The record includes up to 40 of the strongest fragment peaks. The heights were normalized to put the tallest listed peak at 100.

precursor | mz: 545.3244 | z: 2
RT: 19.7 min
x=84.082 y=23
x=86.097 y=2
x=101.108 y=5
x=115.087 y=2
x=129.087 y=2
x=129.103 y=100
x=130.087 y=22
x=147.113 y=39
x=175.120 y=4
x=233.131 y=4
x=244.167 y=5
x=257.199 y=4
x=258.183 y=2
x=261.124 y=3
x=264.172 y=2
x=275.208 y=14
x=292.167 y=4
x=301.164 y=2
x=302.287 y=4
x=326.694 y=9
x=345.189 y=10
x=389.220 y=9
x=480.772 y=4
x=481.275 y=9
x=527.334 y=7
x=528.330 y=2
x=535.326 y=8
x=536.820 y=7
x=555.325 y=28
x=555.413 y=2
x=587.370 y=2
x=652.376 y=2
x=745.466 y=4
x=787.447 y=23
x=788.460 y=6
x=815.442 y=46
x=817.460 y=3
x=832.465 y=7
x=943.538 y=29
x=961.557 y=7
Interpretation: STRPLPYKK (confidence 0.99)
PTMs: none
Elemental formula: C50H84N14O13
Calculated monoisotopic mass: 1088.6342 Da
Mass error: +0.0 ppm
Intensity explained: 85%
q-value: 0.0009
Protein: Uncharacterized protein (Esi_0103_0021, D8LCE7)
Precursor neutral mass: 1088.634 Da
Labelled peaks:
x=84.082 y=23 [imm. K-NH3]
x=86.097 y=2 [imm. L/I]
x=101.108 y=5 [imm. K]
x=115.087 y=2 [n/a]
x=129.087 y=2 [n/a]
x=129.103 y=100 [y1-H2O]
x=130.087 y=22 [y1-NH3]
x=147.113 y=39 [y1]
x=175.120 y=4 [n/a]
x=233.131 y=4 [internal PY-CO]
x=244.167 y=5 [n/a]
x=257.199 y=4 [y2-H2O]
x=258.183 y=2 [y2-NH3]
x=261.124 y=3 [internal PY]
x=264.172 y=2 [internal YK-CO]
x=275.208 y=14 [y2]
x=292.167 y=4 [internal YK]
x=301.164 y=2 [n/a]
x=302.287 y=4 [n/a]
x=326.694 y=9 [b6 2+]
x=345.189 y=10 [b3]
x=389.220 y=9 [internal PYK]
x=480.772 y=4 [n/a]
x=481.275 y=9 [n/a]
x=527.334 y=7 [a5]
x=528.330 y=2 [n/a]
x=535.326 y=8 [y4]
x=536.820 y=7 [n/a]
x=555.325 y=28 [b5]
x=555.413 y=2 [n/a]
x=587.370 y=2 [n/a]
x=652.376 y=2 [b6]
x=745.466 y=4 [y6]
x=787.447 y=23 [a7]
x=788.460 y=6 [n/a]
x=815.442 y=46 [b7]
x=817.460 y=3 [n/a]
x=832.465 y=7 [n/a]
x=943.538 y=29 [b8]
x=961.557 y=7 [n/a]

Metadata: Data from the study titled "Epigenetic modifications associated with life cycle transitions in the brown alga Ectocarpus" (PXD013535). Species sampled: Ectocarpus siliculosus. Recorded for this sample: strain: Ec32; material: histones from isolated nuclei; extract: acid-extracted histones, SDS-PAGE gel band, protease digest. Digestion protease: trypsin. These are HCD spectra acquired on Q Exactive HF-X.